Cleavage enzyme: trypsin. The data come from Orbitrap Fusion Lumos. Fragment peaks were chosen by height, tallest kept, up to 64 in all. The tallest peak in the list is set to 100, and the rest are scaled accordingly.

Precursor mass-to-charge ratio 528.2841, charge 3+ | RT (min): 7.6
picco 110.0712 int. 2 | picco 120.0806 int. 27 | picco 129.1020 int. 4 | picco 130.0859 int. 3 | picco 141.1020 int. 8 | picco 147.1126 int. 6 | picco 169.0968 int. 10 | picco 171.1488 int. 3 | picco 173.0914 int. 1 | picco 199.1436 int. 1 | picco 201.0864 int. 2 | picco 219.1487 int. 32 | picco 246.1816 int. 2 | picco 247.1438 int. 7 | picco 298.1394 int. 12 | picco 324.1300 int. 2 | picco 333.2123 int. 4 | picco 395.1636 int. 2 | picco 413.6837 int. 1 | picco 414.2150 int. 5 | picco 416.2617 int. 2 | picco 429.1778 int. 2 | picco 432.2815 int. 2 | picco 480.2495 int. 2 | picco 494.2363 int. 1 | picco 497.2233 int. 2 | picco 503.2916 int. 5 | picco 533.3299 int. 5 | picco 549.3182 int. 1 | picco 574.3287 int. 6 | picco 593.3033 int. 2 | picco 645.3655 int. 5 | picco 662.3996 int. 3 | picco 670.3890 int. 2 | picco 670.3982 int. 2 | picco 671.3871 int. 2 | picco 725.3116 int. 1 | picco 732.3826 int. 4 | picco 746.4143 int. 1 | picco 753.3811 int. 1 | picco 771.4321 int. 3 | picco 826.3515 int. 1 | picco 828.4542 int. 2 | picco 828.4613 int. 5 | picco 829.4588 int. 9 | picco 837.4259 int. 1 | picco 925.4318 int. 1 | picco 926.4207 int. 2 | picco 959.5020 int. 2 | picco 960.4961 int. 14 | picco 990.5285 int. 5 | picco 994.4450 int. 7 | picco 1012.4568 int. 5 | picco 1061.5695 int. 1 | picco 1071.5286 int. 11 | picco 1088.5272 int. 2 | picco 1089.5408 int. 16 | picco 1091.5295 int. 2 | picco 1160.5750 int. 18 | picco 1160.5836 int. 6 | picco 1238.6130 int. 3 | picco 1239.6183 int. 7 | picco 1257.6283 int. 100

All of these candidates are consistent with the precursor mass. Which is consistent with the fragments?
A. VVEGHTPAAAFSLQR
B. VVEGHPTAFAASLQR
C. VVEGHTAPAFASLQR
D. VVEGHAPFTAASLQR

The answer is D.

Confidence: 0.99
Peak identities:
* 110.0712 = immonium H
* 120.0806 = immonium F
* 171.1488 = a2
* 199.1436 = b2
* 416.2617 = y3
* 503.2916 = y4
* 574.3287 = y5
* 593.3033 = b6
* 645.3655 = y6
* 746.4143 = y7
* 837.4259 = b8
* 990.5285 = y9
* 1061.5695 = y10
* 1238.6130 = y12-NH3